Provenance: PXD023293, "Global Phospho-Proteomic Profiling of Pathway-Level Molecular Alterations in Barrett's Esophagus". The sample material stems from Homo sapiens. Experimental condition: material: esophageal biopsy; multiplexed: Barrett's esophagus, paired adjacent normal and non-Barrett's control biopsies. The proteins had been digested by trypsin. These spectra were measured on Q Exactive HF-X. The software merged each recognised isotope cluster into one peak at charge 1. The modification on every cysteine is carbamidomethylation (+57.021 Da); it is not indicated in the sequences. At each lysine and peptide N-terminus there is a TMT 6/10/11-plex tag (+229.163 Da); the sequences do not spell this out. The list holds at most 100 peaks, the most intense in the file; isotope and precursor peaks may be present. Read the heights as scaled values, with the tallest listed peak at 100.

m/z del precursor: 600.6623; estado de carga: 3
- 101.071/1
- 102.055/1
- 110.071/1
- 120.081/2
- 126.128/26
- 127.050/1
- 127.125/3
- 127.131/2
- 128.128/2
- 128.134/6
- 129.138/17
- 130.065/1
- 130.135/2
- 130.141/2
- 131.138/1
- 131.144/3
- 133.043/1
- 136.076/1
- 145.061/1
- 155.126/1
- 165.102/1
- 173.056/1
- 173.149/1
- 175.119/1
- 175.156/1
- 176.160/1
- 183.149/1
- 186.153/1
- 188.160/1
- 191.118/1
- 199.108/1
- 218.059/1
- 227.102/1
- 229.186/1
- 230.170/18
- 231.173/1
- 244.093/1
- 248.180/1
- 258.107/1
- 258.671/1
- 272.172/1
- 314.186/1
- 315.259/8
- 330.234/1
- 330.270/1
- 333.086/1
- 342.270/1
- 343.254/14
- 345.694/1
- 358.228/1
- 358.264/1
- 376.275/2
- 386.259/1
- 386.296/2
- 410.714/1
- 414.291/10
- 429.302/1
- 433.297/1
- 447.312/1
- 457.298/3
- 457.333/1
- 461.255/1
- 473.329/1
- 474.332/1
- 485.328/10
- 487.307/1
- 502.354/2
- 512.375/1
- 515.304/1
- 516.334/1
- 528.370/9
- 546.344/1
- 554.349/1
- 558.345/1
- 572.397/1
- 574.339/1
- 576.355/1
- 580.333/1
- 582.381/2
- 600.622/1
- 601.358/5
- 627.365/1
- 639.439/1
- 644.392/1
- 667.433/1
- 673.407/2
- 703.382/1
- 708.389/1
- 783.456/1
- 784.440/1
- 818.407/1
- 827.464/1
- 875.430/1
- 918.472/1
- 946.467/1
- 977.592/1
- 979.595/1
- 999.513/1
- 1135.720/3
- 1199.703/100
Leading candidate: QVPICGDQPEAK
ID confidence: high
Alternative assignments: none found
Elemental formula: C72[13C]8H132N18[15N]2O24S
Calculated mass: 1798.9653 Da
Error: -0.1 ppm
Intensity explained: 35%
Backbone bonds with an ion: 10 of 11
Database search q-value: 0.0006
Protein match: Metalloreductase STEAP3 (STEAP3, Q658P3)
Protein's organism: Homo sapiens
Residues whose order the peaks leave open: G6-D7
Peak identities: 101.071 [immonium Q]; 102.055 [immonium E]; 126.128 [reporter]; 127.125 [reporter]; 127.131 [reporter]; 128.128 [reporter]; 128.134 [reporter]; 129.138 [reporter]; 130.135 [reporter]; 130.141 [reporter]; 131.138 [reporter]; 131.144 [reporter]; 133.043 [immonium C(cam)]; 230.170 [intact tag]; 231.173 [intact tag M+1]; 330.234 [a1]; 358.228 [b1]; 358.264 [y1-18]; 376.275 [y1]; 429.302 [a2]; 447.312 [y2]; 457.298 [b2]; 554.349 [b3]; 558.345 [y3-18]; 576.355 [y3]; 639.439 [a4]; 667.433 [b4]; 673.407 [y4]; 783.456 [y5-18]; 784.440 [y5-17]; 827.464 [b5]; 999.513 [b7]